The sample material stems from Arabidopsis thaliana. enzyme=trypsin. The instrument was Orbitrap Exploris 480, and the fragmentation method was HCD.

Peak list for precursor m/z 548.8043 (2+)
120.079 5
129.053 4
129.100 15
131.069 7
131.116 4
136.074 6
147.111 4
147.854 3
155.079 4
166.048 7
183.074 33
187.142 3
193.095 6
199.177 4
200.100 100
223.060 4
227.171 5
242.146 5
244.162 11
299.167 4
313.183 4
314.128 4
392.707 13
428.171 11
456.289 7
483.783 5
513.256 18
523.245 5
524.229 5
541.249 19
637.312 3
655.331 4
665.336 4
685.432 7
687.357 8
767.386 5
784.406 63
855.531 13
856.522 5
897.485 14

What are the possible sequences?
AQLPSENLPK
Match confidence: 0.99

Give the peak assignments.
129.10: y1-H2O
147.11: y1
183.07: b2-NH3
200.10: b2
242.15: internal-QL
244.16: y2
313.18: b3
314.13: internal-PSE
392.71: y7++
428.17: internal-PSEN
687.36: y6
767.39: y7-NH3
784.41: y7
897.49: y8

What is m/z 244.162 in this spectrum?
The identity of the m/z 244.162 peak is y2: the last 2 residues (PK), charge 1+.

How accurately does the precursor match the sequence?
The calculated value is m/z 548.8035, and the resulting error is +1.5 ppm.